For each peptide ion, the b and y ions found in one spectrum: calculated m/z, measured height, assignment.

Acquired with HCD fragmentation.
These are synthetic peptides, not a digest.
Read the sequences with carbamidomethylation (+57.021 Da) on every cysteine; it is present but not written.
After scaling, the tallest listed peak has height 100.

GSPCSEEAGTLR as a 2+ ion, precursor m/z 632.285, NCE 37
[145.061,4] = b2; [175.119,14] = y1; [288.203,4] = y2;
[389.251,3] = y3; [402.144,1] = b4; [446.272,20] = y4;
[511.732,5] = y9^2+; [517.309,36] = y5; [560.259,46] = y10^2+;
[646.352,33] = y6; [775.394,26] = y7; [862.427,100] = y8;
[1022.457,65] = y9; [1119.510,10] = y10

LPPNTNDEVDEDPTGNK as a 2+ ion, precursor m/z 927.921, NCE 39
[147.113,11] = y1; [211.144,14] = b2; [261.156,16] = y2;
[318.177,33] = y3; [419.225,16] = y4; [516.278,100] = y5;
[631.305,9] = y6; [760.347,8] = y7; [871.379,5] = y16^2+;
[875.374,10] = y8; [974.443,7] = y9; [1103.485,4] = y10;
[1218.512,2] = y11; [1332.555,2] = y12; [1433.603,2] = y13

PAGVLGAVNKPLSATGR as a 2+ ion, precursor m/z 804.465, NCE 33
[169.097,15] = b2; [175.119,6] = y1; [226.119,55] = b3;
[232.140,3] = y2; [325.187,79] = b4; [333.188,5] = y3;
[404.225,5] = y4; [438.271,23] = b5; [491.257,7] = y5;
[495.293,10] = b6; [557.322,3] = y11^2+; [566.330,25] = b7;
[585.833,8] = y12^2+; [604.341,3] = y6; [642.375,23] = y13^2+;
[665.398,14] = b8; [691.909,6] = y14^2+; [701.394,84] = y7;
[720.420,23] = y15^2+; [755.939,14] = y16^2+; [779.441,4] = b9;
[829.489,23] = y8; [907.536,7] = b10; [943.532,60] = y9;
[1042.600,43] = y10; [1113.637,25] = y11; [1170.659,100] = y12;
[1283.743,60] = y13; [1382.811,2] = y14; [1439.833,4] = y15;
[1510.870,1] = y16

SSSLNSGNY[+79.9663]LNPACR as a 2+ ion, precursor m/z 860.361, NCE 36
[175.071,5] = b2; [175.119,15] = y1; [262.103,9] = b3;
[335.150,13] = y2; [375.187,2] = b4; [406.187,7] = y3;
[489.230,2] = b5; [503.239,100] = y4; [617.282,33] = y5;
[730.366,22] = y6; [973.396,14] = y7; [1087.439,11] = y8;
[1144.461,32] = y9; [1231.493,28] = y10; [1345.536,14] = y11

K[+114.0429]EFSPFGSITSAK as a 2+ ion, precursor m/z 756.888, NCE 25
[147.113,7] = y1; [218.150,6] = y2; [305.182,12] = y3;
[372.188,52] = b2; [406.230,18] = y4; [454.248,2] = y9^2+;
[519.256,43] = b3; [604.801,1] = b10^2+; [606.288,48] = b4;
[663.367,14] = y7; [703.341,2] = b5; [810.436,6] = y8;
[850.409,7] = b6; [907.488,99] = y9; [994.520,65] = y10;
[1107.547,8] = b9; [1141.589,100] = y11; [1208.595,6] = b10;
[1270.631,13] = y12; [1295.627,2] = b11; [1366.664,5] = b12

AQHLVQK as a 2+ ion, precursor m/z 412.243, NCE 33
[147.113,58] = y1; [200.103,26] = b2; [275.171,32] = y2;
[312.695,51] = y5^2+; [337.162,100] = b3; [374.240,59] = y3;
[376.724,4] = y6^2+; [450.246,57] = b4; [487.324,40] = y4;
[549.314,28] = b5; [624.383,66] = y5; [677.373,5] = b6;
[752.441,2] = y6

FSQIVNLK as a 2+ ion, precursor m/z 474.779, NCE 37
[147.113,53] = y1; [235.108,30] = b2; [260.197,60] = y2;
[363.166,8] = b3; [374.240,100] = y3; [473.308,97] = y4;
[586.392,65] = y5; [714.451,24] = y6; [801.483,51] = y7

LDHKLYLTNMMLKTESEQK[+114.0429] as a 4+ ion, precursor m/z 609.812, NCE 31
[229.118,100] = b2; [261.156,82] = y1; [366.177,25] = b3;
[385.713,19] = b6^2+; [389.214,10] = y2; [442.255,46] = b7^2+;
[492.779,22] = b8^2+; [494.272,30] = b4; [538.783,24] = y8^2+;
[549.801,28] = b9^2+; [604.303,27] = y9^2+; [605.289,25] = y4;
[607.356,29] = b5; [615.321,43] = b10^2+; [669.823,20] = y10^2+;
[680.841,27] = b11^2+; [683.345,28] = b17^3+; [726.845,17] = y11^2+;
[737.383,36] = b12^2+; [770.420,36] = b6; [777.369,24] = y12^2+;
[835.379,15] = y6; [883.504,22] = b7; [959.992,13] = b16^2+;
[963.474,21] = y7; [984.551,12] = b8; [1024.513,24] = b17^2+

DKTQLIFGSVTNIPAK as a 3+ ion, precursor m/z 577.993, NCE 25
[147.113,12] = y1; [218.150,3] = y2; [244.129,7] = b2;
[293.663,8] = b5^2+; [315.203,54] = y3; [322.192,7] = y6^2+;
[350.205,16] = b6^2+; [371.727,7] = y7^2+; [415.243,6] = y8^2+;
[423.740,14] = b7^2+; [428.287,9] = y4; [443.753,6] = y9^2+;
[452.250,6] = b8^2+; [473.235,9] = b4; [495.766,4] = b9^2+;
[517.287,41] = y10^2+; [542.330,20] = y5; [545.301,4] = b10^2+;
[573.830,10] = y11^2+; [586.320,56] = b5; [595.824,7] = b11^2+;
[643.377,100] = y6; [652.846,4] = b12^2+; [694.401,17] = y13^2+;
[699.404,72] = b6; [709.388,9] = b13^2+; [742.446,26] = y7;
[744.925,8] = y14^2+; [793.433,5] = b15^2+; [829.478,22] = y8;
[846.472,11] = b7; [886.499,53] = y9; [903.493,9] = b8;
[990.525,12] = b9; [1033.568,31] = y10

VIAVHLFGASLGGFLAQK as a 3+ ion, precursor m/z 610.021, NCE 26
[147.113,4] = y1; [213.160,14] = b2; [275.171,5] = y2;
[284.197,2] = b3; [303.684,1] = y5^2+; [346.208,9] = y3;
[360.706,2] = y7^2+; [417.248,8] = y8^2+; [454.771,3] = b9^2+;
[459.293,7] = y4; [460.764,2] = y9^2+; [496.282,2] = y10^2+;
[498.287,8] = b10^2+; [520.324,2] = b5; [583.340,2] = b12^2+;
[606.361,5] = y5; [611.851,1] = b13^2+; [633.408,4] = b6;
[663.382,25] = y6; [720.404,100] = y7; [723.399,4] = y14^2+;
[772.933,2] = y15^2+; [780.477,5] = b7; [808.451,33] = y16^2+;
[833.488,10] = y8; [837.498,5] = b8; [864.993,5] = y17^2+;
[908.535,12] = b9; [920.520,8] = y9; [991.557,2] = y10;
[995.567,23] = b10; [1048.579,4] = y11; [1195.647,3] = y12;
[1222.694,1] = b13

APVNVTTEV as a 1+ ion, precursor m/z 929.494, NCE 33
[169.097,33] = b2; [247.129,5] = y2; [268.166,24] = b3;
[348.177,4] = y3; [382.208,100] = b4; [449.224,4] = y4;
[481.277,64] = b5; [548.293,1] = y5; [582.325,13] = b6;
[662.336,1] = y6; [683.372,4] = b7; [812.415,4] = b8;
[858.457,2] = y8

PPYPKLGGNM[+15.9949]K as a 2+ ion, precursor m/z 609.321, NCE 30
[147.113,33] = y1; [195.113,19] = b2; [294.148,12] = y2;
[358.176,55] = b3; [382.210,3] = y7^2+; [430.737,42] = y8^2+;
[455.229,9] = b4; [512.268,29] = y9^2+; [522.234,16] = y5;
[536.268,11] = b10^2+; [560.795,91] = y10^2+; [583.324,11] = b5;
[635.318,14] = y6; [696.408,3] = b6; [860.466,100] = y8;
[924.494,15] = b9; [1023.529,22] = y9; [1071.529,10] = b10;
[1120.582,22] = y10

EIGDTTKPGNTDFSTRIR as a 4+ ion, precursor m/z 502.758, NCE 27
[243.134,3] = b2; [390.230,9] = y6^2+; [421.886,8] = y11^3+;
[447.743,2] = y7^2+; [464.585,8] = y12^3+; [498.267,10] = y8^2+;
[531.950,31] = y14^3+; [555.289,2] = y9^2+; [570.292,11] = y15^3+;
[583.799,5] = y10^2+; [589.299,100] = y16^3+; [626.994,2] = y17^3+;
[632.326,53] = y11^2+; [696.373,4] = y12^2+; [746.897,2] = y13^2+